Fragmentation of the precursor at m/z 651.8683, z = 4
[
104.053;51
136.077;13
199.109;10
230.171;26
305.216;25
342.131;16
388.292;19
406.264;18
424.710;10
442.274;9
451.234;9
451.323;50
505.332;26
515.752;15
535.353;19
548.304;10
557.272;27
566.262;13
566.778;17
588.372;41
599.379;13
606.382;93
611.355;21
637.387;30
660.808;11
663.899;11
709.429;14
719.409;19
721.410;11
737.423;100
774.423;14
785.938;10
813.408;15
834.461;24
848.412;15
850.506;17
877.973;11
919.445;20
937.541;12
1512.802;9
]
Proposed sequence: (tmtpro)-TVTMISPEDEQK(tmtpro)GEK(tmtpro) (near certain, 99%)
Modifications: a TMTpro tag on the N-terminus, a TMTpro tag on K12 and a TMTpro tag on K15
Precursor error: +5.5 ppm
Cleavages seen: 13 of 14
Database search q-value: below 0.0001
Order taken from the database: G13-E14
Ions assigned: M immonium at 104.053, cleaved tag at 305.216, int(PED) at 342.131, b1 at 406.264, y1 at 451.323, b2 at 505.332, y4++ at 535.353, b3-H2O at 588.372, y5++ at 599.379, b3 at 606.382, y3 at 637.387, y6++ at 663.899, a4 at 709.429, b4-H2O at 719.409, y7++ at 721.410, b4 at 737.423, y8++ at 785.938, y9++ at 834.461, b5 at 850.506, y10++ at 877.973, b6 at 937.541

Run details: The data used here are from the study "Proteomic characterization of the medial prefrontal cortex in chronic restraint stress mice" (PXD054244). The material is from Mus musculus. Sample details: material: medial prefrontal cortex. Proteins were proteolysed with trypsin. Instrument of acquisition: Orbitrap Fusion Lumos.